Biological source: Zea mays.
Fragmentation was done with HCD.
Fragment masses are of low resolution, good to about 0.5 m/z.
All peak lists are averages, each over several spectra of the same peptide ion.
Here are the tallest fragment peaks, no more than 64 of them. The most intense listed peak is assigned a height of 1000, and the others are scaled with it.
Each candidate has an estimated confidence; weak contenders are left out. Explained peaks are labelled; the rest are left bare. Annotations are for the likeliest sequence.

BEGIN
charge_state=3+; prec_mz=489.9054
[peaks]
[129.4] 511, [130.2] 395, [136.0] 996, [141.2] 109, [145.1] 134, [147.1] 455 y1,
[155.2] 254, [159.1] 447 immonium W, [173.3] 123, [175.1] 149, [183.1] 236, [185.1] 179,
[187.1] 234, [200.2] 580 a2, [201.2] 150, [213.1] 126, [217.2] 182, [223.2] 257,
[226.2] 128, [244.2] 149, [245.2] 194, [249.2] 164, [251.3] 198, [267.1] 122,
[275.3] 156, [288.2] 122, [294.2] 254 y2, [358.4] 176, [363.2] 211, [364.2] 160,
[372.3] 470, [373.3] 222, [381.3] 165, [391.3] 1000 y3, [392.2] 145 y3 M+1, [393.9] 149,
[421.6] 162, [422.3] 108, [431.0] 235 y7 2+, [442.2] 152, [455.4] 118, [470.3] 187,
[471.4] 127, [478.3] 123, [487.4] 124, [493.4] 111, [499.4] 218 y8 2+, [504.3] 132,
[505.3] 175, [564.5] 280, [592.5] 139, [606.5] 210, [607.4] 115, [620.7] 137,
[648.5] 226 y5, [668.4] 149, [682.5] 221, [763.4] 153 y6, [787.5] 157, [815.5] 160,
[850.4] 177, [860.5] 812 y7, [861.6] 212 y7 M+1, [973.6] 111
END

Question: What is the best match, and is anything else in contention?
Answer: NLNEHPDAWPFK
Confidence in the match: high
Runners-up: none close

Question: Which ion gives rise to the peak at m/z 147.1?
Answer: m/z 147.1: y1, the last residue (K), charge 1+.

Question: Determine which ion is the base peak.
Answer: That's y3 at m/z 391.3, in other words the last 3 residues (PFK), charge 1+.

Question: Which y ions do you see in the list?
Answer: y1, y2, y3, y5, y6, y7 and y8.